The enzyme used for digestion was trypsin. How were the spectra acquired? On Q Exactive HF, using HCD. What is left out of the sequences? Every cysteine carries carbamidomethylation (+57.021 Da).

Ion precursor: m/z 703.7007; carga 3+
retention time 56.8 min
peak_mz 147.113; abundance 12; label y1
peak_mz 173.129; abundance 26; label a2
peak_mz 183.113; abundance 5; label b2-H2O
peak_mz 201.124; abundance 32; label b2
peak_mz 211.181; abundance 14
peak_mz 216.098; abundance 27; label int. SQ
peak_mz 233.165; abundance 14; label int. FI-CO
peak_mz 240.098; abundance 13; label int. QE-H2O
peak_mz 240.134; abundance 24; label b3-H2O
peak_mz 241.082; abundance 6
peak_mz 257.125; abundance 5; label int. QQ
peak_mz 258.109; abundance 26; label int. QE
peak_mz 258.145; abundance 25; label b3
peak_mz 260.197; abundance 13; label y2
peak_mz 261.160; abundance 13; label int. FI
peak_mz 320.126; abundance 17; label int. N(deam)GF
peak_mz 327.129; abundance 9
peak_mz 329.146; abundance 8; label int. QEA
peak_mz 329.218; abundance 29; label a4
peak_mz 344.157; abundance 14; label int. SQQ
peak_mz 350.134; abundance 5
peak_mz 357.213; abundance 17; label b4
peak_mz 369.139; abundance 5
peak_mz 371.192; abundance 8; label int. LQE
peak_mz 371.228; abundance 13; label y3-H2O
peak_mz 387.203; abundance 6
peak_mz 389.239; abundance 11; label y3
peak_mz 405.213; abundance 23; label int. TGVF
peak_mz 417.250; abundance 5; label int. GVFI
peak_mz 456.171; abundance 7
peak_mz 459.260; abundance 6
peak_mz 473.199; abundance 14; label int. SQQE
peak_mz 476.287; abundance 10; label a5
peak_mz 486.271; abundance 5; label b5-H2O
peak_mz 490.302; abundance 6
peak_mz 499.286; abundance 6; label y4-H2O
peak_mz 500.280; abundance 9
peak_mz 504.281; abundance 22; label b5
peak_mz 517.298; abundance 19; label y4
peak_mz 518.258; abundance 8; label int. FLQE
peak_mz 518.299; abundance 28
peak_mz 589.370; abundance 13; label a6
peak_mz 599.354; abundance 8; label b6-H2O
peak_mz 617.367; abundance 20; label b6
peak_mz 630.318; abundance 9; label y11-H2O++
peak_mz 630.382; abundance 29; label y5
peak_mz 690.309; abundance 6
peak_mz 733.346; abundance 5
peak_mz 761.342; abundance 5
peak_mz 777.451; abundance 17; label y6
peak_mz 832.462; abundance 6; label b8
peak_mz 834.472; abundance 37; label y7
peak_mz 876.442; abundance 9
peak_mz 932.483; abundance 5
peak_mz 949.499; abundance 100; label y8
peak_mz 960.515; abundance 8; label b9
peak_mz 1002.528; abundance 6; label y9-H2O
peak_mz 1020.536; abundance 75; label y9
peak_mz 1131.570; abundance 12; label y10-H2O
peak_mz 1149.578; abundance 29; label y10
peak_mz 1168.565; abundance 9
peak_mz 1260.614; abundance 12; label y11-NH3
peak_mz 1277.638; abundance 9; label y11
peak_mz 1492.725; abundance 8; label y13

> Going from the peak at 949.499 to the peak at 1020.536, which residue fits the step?
They sit 71.037 apart, and that matches alanine (A) (residue mass 71.037).

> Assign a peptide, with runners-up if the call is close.
- VTGVFISQQEAN(deam)GFLQELK: 0.99

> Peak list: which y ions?
y1, y2, y3, y4, y5, y6, y7, y8, y9, y10, y11 and y13.

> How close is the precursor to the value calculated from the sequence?
A theoretical m/z of 703.7003 puts the error at +0.6 ppm.

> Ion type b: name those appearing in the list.
b2, b3, b4, b5, b6, b8 and b9.